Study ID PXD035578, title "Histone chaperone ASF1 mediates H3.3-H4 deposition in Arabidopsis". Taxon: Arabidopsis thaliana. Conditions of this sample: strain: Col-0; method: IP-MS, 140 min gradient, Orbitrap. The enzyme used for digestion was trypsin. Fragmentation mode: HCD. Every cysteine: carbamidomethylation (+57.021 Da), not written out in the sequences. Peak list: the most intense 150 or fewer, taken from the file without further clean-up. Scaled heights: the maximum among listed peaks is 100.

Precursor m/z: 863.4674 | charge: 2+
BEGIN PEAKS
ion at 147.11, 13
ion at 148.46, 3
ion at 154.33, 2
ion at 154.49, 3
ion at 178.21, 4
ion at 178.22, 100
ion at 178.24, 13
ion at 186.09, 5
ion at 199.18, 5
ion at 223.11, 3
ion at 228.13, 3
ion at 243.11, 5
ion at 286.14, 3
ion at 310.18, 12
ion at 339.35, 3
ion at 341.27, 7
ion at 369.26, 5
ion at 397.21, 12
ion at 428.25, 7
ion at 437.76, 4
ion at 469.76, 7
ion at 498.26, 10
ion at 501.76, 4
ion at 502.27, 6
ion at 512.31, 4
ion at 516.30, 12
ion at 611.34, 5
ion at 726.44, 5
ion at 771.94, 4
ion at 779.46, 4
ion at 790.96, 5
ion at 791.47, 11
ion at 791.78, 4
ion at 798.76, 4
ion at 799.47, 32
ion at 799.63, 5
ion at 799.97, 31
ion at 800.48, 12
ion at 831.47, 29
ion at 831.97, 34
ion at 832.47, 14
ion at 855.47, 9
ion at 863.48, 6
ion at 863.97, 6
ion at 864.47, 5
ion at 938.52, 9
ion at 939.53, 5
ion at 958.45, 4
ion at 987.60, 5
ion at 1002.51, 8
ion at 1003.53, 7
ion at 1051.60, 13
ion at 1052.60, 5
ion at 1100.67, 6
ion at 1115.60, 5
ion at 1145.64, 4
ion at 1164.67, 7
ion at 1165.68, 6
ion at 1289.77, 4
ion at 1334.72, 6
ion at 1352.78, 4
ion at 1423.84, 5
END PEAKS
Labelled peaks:
147.11 y1
310.18 y2
397.21 y3
498.26 y4
611.34 y5
369.26 b3
516.30 b4
726.44 b6
855.47 b7
428.25 b7++
1002.51 b8
501.76 b8++
1115.60 b9
938.52 b8-CH4SO
1051.60 b9-CH4SO
1164.67 b10-CH4SO
341.27 a3
831.47 parent-CH4SO++
831.97 parent-CH4SO++ 13C
832.47 parent-CH4SO++ 13C2
939.53 b8-CH4SO 13C
1052.60 b9-CH4SO 13C
1165.68 b10-CH4SO 13C
Likeliest peptide: RVIM[Oxidation]PLEM[Oxidation]ILTSYK, 0.99
Molecular formula: C77H132N18O22S2
Bonds covered: 10 of 13
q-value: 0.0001
Residues whose order the peaks leave open: R1-I3, P5-L6